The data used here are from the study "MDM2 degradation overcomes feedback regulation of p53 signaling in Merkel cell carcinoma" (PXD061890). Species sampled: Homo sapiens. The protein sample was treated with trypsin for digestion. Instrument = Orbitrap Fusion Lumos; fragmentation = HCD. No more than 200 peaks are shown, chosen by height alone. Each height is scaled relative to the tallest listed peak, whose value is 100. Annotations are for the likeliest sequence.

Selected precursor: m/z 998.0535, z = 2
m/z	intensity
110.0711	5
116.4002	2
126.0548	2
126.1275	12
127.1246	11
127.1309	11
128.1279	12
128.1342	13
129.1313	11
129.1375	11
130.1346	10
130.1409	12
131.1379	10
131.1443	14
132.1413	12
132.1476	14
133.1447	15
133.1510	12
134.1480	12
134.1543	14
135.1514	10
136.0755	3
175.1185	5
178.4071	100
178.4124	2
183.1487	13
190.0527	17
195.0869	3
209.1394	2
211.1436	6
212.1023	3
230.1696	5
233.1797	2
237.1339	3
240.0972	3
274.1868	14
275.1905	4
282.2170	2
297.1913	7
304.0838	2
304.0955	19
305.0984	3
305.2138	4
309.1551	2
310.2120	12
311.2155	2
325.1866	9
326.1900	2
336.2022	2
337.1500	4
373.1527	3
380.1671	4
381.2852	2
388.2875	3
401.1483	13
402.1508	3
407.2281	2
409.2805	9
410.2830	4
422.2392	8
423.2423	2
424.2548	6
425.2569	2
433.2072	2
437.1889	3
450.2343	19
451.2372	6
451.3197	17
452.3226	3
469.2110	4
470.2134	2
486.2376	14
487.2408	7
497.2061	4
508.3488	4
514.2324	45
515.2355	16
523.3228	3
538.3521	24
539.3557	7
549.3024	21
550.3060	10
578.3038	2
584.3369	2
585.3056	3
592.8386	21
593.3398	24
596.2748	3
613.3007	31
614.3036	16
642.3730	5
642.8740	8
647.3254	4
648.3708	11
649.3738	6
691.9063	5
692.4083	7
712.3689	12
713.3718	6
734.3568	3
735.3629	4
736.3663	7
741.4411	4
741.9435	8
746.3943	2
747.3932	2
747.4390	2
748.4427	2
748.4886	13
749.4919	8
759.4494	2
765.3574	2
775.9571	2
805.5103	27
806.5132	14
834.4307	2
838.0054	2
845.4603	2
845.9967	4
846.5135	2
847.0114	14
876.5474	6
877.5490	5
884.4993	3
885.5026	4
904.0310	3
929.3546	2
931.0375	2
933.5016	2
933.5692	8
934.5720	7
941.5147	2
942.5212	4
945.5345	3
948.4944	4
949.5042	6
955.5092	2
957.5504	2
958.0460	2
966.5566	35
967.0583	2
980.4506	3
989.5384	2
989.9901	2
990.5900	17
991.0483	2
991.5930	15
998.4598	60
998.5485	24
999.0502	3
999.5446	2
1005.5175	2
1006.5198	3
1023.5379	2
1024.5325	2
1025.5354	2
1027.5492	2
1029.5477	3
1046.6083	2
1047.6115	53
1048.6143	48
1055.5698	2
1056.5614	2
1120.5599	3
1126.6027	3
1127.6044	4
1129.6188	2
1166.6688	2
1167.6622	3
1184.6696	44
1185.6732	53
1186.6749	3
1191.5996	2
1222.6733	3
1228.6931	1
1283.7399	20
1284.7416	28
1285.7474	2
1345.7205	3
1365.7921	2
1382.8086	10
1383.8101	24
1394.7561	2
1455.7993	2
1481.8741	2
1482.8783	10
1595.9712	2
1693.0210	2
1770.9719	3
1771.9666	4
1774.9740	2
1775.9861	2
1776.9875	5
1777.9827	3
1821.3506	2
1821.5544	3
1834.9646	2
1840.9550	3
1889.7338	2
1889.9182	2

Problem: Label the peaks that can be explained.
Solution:
mz,ion
451.3197,y1 +K(tmtpro)
538.3521,y2 +S
748.4886,y4 +PI
805.5103,y5 +G
876.5474,y6 +A
933.5692,y7 +G
990.5900,y8 +G
1047.6115,y9 +G
1184.6696,y10 +H
592.8386,y10++
1283.7399,y11 +V
642.3730,y11++
1382.8086,y12 +V
691.9063,y12++
1481.8741,y13 +V
741.4411,y13++
846.5135,y15++ +PI
190.0527,b1 +(ac)-M(ox)
304.0955,b2 +N
401.1483,b3 +P
514.2324,b4 +I
613.3007,b5 +V
712.3689,b6 +V
948.4944,b8 +VH
1005.5175,b9 +G
1166.6688,y10-H2O
1365.7921,y12-NH3
240.0972,b2-CH4SO
337.1500,b3-CH4SO
450.2343,b4-CH4SO
497.2061,b4-NH3
549.3024,b5-CH4SO
596.2748,b5-NH3
648.3708,b6-CH4SO
747.4390,b7-CH4SO
884.4993,b8-CH4SO
941.5147,b9-CH4SO
1055.5698,b11-CH4SO
1126.6027,b12-CH4SO
373.1527,a3
486.2376,a4
585.3056,a5
989.5384,p-NH3++
183.1487,int PI-CO
195.0869,int HG
209.1394,int VH-CO
211.1436,int PI
212.1023,int NP
237.1339,int VH
310.2120,int PIV
325.1866,int NPI
336.2022,int VVH
409.2805,int PIVV
424.2548,int NPIV
508.3488,int PIVVV
110.0711,immonium H
305.2138,tag ion
126.1275,tag reporter
127.1246,tag reporter
127.1309,tag reporter
128.1279,tag reporter
128.1342,tag reporter
129.1313,tag reporter
129.1375,tag reporter
130.1346,tag reporter
130.1409,tag reporter
131.1379,tag reporter
131.1443,tag reporter
132.1413,tag reporter
132.1476,tag reporter
133.1447,tag reporter
133.1510,tag reporter
134.1480,tag reporter
134.1543,tag reporter
135.1514,tag reporter
305.0984,b2 isotope
311.2155,int PIV isotope
326.1900,int NPI isotope
402.1508,b3 isotope
410.2830,int PIVV isotope
425.2569,int NPIV isotope
451.2372,b4-CH4SO isotope
452.3226,y1 isotope
487.2408,a4 isotope
515.2355,b4 isotope
539.3557,y2 isotope
550.3060,b5-CH4SO isotope
593.3398,y10++ isotope
614.3036,b5 isotope
642.8740,y11++ isotope
649.3738,b6-CH4SO isotope
692.4083,y12++ isotope
713.3718,b6 isotope
748.4427,b7-CH4SO isotope
749.4919,y4 isotope
806.5132,y5 isotope
877.5490,y6 isotope
934.5720,y7 isotope
991.5930,y8 isotope
1006.5198,b9 isotope
1048.6143,y9 isotope
1167.6622,y10-H2O isotope
1185.6732,y10 isotope
1186.6749,y10 2nd isotope
1284.7416,y11 isotope
1285.7474,y11 2nd isotope

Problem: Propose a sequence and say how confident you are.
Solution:
1. (ac)-M(ox)NPIVVVHGGGAGPISK(tmtpro) 0.99

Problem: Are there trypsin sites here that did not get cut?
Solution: No missed cleavages.

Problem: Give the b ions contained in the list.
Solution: b1, b2, b3, b4, b5, b6, b8 and b9.

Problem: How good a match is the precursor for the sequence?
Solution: Theoretical m/z = 998.0545, thus error = -1.0 ppm.